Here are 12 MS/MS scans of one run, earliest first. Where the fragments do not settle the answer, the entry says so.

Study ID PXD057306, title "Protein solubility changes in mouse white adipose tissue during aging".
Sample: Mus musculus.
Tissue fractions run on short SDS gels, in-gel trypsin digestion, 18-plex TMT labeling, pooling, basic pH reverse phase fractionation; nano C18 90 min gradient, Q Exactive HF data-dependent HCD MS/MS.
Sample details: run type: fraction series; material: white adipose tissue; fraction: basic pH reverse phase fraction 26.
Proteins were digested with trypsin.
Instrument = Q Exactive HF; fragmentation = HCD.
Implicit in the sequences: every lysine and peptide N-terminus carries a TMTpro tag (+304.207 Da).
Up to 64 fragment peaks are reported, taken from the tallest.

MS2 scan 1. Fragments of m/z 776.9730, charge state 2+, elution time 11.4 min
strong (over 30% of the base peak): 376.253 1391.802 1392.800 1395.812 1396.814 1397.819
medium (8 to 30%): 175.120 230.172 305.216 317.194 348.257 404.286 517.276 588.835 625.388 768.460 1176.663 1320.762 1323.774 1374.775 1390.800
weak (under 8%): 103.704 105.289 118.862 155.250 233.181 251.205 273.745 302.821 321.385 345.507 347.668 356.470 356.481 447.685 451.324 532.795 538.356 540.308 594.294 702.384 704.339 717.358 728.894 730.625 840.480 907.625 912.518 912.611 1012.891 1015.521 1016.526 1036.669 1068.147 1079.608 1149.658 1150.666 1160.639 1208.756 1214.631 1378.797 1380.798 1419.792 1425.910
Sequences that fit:
  VKAEAEAAR | 99%
PTMs: only the fixed ones
Calculated mass: 1551.9230 Da
Species: Mus musculus
Assigned peaks: y1+ at 175.120, intact tag at 305.216, y3+ at 317.194, b1+ at 404.286, y5+ at 517.276, y7+ at 717.358, p-NH3++ at 768.460, b3+ at 907.625, b4+ at 1036.669, y8+ at 1149.658, y8+ isotope at 1150.666

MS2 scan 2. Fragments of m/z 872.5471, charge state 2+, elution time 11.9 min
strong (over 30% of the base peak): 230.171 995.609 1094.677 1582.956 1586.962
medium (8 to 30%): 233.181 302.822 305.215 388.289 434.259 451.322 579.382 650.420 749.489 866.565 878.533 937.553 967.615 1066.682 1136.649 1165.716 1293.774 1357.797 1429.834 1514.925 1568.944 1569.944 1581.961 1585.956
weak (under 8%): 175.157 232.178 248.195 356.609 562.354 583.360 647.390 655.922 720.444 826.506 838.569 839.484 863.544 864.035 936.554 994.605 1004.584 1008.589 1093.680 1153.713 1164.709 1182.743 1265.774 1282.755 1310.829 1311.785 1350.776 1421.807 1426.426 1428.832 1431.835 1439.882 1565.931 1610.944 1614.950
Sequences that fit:
  EKEVAQK | 99%
PTMs: only the fixed ones
Calculated mass: 1743.0712 Da
Species: Mus musculus
Assigned peaks: intact tag at 305.215, b1+ at 434.259, y1+ at 451.322, y2-NH3+ at 562.354, y2+ at 579.382, b5++ at 583.360, b6++ at 647.390, y3+ at 650.420, y6++ at 655.922, y4+ at 749.489, a2+ at 838.569, p-H2O++ at 863.544, p-NH3++ at 864.035, b2+ at 866.565, y5+ at 878.533, a3+ at 967.615, b3+ at 995.609, a4+ at 1066.682, b4+ at 1094.677, b5+ at 1165.716, a6+ at 1265.774, b6+ at 1293.774, y6+ at 1310.829

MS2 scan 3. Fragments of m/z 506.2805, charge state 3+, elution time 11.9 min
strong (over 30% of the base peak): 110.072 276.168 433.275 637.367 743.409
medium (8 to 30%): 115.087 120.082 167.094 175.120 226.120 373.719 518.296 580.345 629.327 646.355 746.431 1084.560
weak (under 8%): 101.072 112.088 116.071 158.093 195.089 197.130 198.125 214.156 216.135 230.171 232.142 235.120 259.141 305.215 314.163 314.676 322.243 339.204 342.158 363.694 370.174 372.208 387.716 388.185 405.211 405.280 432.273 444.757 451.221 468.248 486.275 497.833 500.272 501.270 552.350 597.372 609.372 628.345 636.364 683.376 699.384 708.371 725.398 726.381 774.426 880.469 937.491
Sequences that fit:
  QFGHPQIETR | 99%
PTMs: only the fixed ones
Calculated mass: 1515.8119 Da
Species: Mus musculus
Assigned peaks: Q immonium at 101.072, H immonium at 110.072, R-NH3 immonium at 112.088, F immonium at 120.082, y1-NH3+ at 158.093, internal GH-CO at 167.094, y1+ at 175.120, internal GH at 195.089, internal PQ-CO at 198.125, internal PQ at 226.120, internal HP at 235.120, y2-NH3+ at 259.141, y2+ at 276.168, intact tag at 305.215, y5-H2O++ at 314.676, internal PQI at 339.204, internal FGH at 342.158, y6-NH3++ at 363.694, y6++ at 372.208, b4++ at 387.716, y3-NH3+ at 388.185, y3+ at 405.211, a1+ at 405.280, b1+ at 433.275, internal PQIE at 468.248, b6++ at 500.272, y4-NH3+ at 501.270, y4+ at 518.296, a2+ at 552.350, b2+ at 580.345, a3+ at 609.372, y5-H2O+ at 628.345, y5-NH3+ at 629.327, b3+ at 637.367, y5+ at 646.355, y6-H2O+ at 725.398, y6-NH3+ at 726.381, y6+ at 743.409, a4+ at 746.431, b4+ at 774.426, y7+ at 880.469, y8+ at 937.491, y9+ at 1084.560

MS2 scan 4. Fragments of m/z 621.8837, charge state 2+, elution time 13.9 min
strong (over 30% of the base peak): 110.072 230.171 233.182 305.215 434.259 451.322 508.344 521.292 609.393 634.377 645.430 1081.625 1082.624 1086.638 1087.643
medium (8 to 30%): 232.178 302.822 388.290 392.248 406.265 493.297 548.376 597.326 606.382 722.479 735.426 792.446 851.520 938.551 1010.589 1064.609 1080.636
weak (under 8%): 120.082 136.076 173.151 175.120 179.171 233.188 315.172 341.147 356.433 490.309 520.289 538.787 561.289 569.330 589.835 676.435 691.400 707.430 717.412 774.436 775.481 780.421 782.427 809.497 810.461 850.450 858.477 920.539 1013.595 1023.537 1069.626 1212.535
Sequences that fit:
  SELLAHLR | 85%
PTMs: only the fixed ones
Calculated mass: 1241.7417 Da
Species: Mus musculus
Assigned peaks: H immonium at 110.072, y1+ at 175.120, intact tag at 305.215, b1+ at 392.248, a2+ at 493.297, b2+ at 521.292, a3+ at 606.382, y5+ at 609.393, b3+ at 634.377, y6+ at 722.479, y7+ at 851.520

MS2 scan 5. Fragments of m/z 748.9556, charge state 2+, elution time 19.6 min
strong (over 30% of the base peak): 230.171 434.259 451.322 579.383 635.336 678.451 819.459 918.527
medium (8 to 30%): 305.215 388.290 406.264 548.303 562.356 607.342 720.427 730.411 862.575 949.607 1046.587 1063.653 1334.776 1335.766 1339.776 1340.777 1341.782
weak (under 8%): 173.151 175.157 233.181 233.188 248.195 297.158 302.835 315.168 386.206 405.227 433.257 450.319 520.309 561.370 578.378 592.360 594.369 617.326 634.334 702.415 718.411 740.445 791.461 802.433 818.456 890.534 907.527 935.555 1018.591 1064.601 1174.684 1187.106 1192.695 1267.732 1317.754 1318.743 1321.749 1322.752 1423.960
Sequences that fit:
  ENSIAVQK | 99%
PTMs: only the fixed ones
Calculated mass: 1495.8855 Da
Assigned peaks: internal NSI-H2O at 297.158, intact tag at 305.215, internal NSI at 315.168, internal NSIA at 386.206, a1+ at 406.264, b1+ at 434.259, y1+ at 451.322, a2+ at 520.309, b2+ at 548.303, y2-H2O+ at 561.370, y2-NH3+ at 562.356, y2+ at 579.383, a3+ at 607.342, b3-H2O+ at 617.326, b3+ at 635.336, y3+ at 678.451, b4-H2O+ at 730.411, p-NH3++ at 740.445, a5+ at 791.461, b5-NH3+ at 802.433, b5+ at 819.459, y5+ at 862.575, a6+ at 890.534, b6+ at 918.527, y6+ at 949.607, a7+ at 1018.591, b7+ at 1046.587, y7+ at 1063.653

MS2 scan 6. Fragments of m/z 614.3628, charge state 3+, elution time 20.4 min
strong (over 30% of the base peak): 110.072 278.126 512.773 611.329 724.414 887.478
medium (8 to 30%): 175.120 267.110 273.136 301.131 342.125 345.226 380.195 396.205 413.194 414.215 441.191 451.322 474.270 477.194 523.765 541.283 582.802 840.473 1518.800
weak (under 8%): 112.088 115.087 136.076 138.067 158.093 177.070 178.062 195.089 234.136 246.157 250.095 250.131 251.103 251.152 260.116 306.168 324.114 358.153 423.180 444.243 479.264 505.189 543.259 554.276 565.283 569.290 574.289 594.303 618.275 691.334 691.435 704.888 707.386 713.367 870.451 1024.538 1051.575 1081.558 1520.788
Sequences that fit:
  SVSLVGEEERK | 60%
  AIQKGNM[Oxidation]EVAR | 5%
The evidence is split between these peptides.
Assigned peaks for the leading candidate: R-NH3 immonium at 112.088, y1+ at 451.322, b4+ at 691.435, y6+ at 1051.575

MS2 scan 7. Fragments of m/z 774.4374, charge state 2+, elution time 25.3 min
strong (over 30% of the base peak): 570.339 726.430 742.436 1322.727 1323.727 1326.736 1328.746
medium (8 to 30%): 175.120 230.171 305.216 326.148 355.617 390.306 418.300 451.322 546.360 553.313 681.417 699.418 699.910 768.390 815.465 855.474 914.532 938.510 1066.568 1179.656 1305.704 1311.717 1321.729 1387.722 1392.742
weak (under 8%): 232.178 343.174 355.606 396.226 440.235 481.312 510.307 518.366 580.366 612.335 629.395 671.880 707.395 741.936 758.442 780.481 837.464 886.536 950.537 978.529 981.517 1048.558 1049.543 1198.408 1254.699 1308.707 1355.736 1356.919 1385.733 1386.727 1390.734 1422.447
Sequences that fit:
  LQM[Oxidation]EGVPLGQR | 99%
PTMs: oxidation on M3
Calculated mass: 1546.8462 Da
Species: Mus musculus
Assigned peaks: y1+ at 175.120, intact tag at 305.216, y3-NH3+ at 343.174, a1+ at 390.306, internal PLGQ at 396.226, b1+ at 418.300, a2+ at 518.366, b2+ at 546.360, y5-NH3+ at 553.313, y5+ at 570.339, b3-CH4SO+ at 629.395, y7+ at 726.430, p-CH4SO++ at 742.436, b4-CH4SO+ at 758.442, b5-CH4SO+ at 815.465, y8-H2O+ at 837.464, y8+ at 855.474, b6-CH4SO+ at 914.532, y9-CH4SO+ at 938.510, a6+ at 950.537, b6+ at 978.529, y10-CH4SO+ at 1066.568, b10-H2O+ at 1355.736

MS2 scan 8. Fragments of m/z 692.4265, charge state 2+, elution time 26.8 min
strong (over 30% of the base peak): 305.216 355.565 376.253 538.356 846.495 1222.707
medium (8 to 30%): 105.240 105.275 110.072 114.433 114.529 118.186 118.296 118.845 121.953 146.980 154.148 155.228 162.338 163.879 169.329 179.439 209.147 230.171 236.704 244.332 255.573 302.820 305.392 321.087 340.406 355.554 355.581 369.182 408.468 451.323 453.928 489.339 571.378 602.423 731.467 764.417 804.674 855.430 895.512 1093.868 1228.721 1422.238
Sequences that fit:
  AILEDSK | 85%
  ALIEDSK | 15%
The sequence fits with Ile and with Leu.
PTMs: only the fixed ones
Calculated mass: 1382.8266 Da
Assigned peaks for the leading candidate: intact tag at 305.216, b1+ at 376.253, y1+ at 451.323, b2+ at 489.339, y2+ at 538.356, b3+ at 602.423, b4+ at 731.467, y4-H2O+ at 764.417, b5+ at 846.495, y5+ at 895.512

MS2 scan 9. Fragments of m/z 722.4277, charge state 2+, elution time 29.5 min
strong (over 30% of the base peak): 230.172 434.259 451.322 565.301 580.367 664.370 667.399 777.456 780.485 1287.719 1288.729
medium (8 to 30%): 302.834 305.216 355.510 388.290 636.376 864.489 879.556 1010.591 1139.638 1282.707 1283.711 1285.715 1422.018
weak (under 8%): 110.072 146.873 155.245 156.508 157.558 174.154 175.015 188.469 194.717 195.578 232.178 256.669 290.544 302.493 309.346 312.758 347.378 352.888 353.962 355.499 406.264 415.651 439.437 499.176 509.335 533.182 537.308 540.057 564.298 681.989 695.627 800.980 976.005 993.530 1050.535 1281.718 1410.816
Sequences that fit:
  EMVLSEK | 99%
PTMs: only the fixed ones
Calculated mass: 1442.8300 Da
Species: Mus musculus
Assigned peaks: intact tag at 305.216, a1+ at 406.264, b1+ at 434.259, y1+ at 451.322, a2+ at 537.308, b2+ at 565.301, y2+ at 580.367, a3+ at 636.376, b3+ at 664.370, y3+ at 667.399, b4+ at 777.456, y4+ at 780.485, b5+ at 864.489, y5+ at 879.556, b6+ at 993.530, y6+ at 1010.591

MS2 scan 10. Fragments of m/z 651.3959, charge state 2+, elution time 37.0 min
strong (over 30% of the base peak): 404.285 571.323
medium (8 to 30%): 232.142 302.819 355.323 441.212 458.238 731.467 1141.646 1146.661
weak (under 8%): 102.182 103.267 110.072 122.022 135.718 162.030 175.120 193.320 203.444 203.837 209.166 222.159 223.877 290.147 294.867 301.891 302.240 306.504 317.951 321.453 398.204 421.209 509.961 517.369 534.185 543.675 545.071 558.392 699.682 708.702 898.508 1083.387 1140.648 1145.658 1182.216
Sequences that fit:
  VIVDIPEGR | 99%
PTMs: only the fixed ones
Calculated mass: 1300.7675 Da
Species: Mus musculus
Assigned peaks: y1+ at 175.120, y2+ at 232.142, b1+ at 404.285, y4-NH3+ at 441.212, y4+ at 458.238, b2+ at 517.369, y5+ at 571.323, b4+ at 731.467, y8+ at 898.508

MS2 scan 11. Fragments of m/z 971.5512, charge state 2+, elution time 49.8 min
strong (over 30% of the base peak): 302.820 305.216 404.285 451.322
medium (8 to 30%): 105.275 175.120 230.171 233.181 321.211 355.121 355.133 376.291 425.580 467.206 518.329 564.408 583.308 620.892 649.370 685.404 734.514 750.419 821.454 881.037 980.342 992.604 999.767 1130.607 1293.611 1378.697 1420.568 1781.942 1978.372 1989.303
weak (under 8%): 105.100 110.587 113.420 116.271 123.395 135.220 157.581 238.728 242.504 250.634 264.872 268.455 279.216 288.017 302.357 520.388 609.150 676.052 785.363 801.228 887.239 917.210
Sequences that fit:
  VNMTAEEEGLLK | 99%
PTMs: only the fixed ones
Calculated mass: 1941.0738 Da
Species: Mus musculus
Assigned peaks: intact tag at 305.216, a1+ at 376.291, b1+ at 404.285, y1+ at 451.322, b2+ at 518.329, y2+ at 564.408, b3+ at 649.370, y4+ at 734.514, b4+ at 750.419, b5+ at 821.454, y6+ at 992.604, b10+ at 1378.697

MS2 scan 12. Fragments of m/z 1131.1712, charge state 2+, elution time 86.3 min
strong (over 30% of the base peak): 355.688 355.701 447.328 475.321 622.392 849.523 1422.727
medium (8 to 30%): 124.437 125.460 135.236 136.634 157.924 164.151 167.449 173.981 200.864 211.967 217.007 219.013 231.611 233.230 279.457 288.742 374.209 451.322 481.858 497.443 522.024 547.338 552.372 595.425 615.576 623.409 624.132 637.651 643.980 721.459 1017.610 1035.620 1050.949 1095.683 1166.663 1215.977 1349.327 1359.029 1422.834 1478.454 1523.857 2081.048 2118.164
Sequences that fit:
  GIFVQSVMPYLVATK | 99%
PTMs: only the fixed ones
Calculated mass: 2260.3150 Da
Species: Mus musculus
Assigned peaks: internal PYL at 374.209, a2+ at 447.328, y1+ at 451.322, b2+ at 475.321, y2+ at 552.372, b3+ at 622.392, y3+ at 623.409, b4+ at 721.459, b5+ at 849.523, b7-H2O+ at 1017.610, b7+ at 1035.620, y7+ at 1095.683, b8+ at 1166.663, y11-NH3+ at 1523.857